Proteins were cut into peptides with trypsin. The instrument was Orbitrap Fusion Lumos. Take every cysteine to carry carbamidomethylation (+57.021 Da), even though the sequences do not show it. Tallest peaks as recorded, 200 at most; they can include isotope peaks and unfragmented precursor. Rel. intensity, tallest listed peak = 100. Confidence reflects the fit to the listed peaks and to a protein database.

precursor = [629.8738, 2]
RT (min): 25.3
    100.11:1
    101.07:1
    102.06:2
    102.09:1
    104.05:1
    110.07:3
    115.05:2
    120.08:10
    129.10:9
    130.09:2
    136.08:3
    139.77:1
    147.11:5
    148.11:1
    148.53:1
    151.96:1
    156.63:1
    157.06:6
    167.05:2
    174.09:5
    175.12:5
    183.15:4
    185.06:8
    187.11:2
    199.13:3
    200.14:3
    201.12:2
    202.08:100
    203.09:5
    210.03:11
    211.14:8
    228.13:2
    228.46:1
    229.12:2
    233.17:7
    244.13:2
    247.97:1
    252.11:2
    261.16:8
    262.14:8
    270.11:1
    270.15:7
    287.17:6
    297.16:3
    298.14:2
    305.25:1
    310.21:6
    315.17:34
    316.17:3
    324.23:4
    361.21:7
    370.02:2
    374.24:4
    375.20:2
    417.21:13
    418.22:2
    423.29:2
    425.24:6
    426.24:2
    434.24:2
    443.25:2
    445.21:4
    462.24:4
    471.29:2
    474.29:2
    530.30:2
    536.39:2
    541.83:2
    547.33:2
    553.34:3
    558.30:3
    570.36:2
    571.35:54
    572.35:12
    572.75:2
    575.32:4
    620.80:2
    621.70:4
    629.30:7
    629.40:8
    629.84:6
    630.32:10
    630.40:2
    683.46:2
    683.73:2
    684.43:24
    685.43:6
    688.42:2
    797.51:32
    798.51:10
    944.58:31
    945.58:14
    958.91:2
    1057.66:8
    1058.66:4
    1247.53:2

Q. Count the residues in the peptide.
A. The peptide is 11 residues long.

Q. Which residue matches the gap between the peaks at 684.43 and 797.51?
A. The interval measures 113.08 and matches leucine or isoleucine (L/I), residue mass 113.08.

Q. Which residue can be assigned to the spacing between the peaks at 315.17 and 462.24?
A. The observed gap, 147.07, agrees with the residue mass of phenylalanine (F), 147.07.

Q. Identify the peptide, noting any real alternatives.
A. SNLFLLPLVDK
ID confidence: confident, 99%
Next best: none in contention

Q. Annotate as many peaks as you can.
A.
- immonium F, 120.08
- y1-H2O, 129.10
- y1-NH3, 130.09
- y1, 147.11
- y1 isotope, 148.11
- a2, 174.09
- internal-LP-CO, 183.15
- b2-NH3, 185.06
- internal-NL-CO, 200.14
- b2, 202.08
- b2 isotope, 203.09
- internal-LP, 211.14
- internal-NL, 228.13
- internal-LF-CO, 233.17
- y2-H2O, 244.13
- internal-LF, 261.16
- y2, 262.14
- a3, 287.17
- b3-H2O, 297.16
- b3-NH3, 298.14
- internal-PLV, 310.21
- b3, 315.17
- b3 isotope, 316.17
- internal-LLP, 324.23
- y3, 361.21
- internal-LFL, 374.24
- internal-NLF, 375.20
- internal-PLVD, 425.24
- internal-PLVD isotope, 426.24
- a4, 434.24
- b4-NH3, 445.21
- b4, 462.24
- y4, 474.29
- a5, 547.33
- y5-H2O, 553.34
- b5-NH3, 558.30
- y5, 571.35
- y5 isotope, 572.35
- b5, 575.32
- y6, 684.43
- y6 isotope, 685.43
- y7, 797.51
- y7 isotope, 798.51
- y8, 944.58
- y8 isotope, 945.58
- y9, 1057.66
- y9 isotope, 1058.66

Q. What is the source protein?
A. Plectin isoform X1 (plec.S, A0A8J1L4U2), residues 4707 to 4717 (shared; other genes: 1).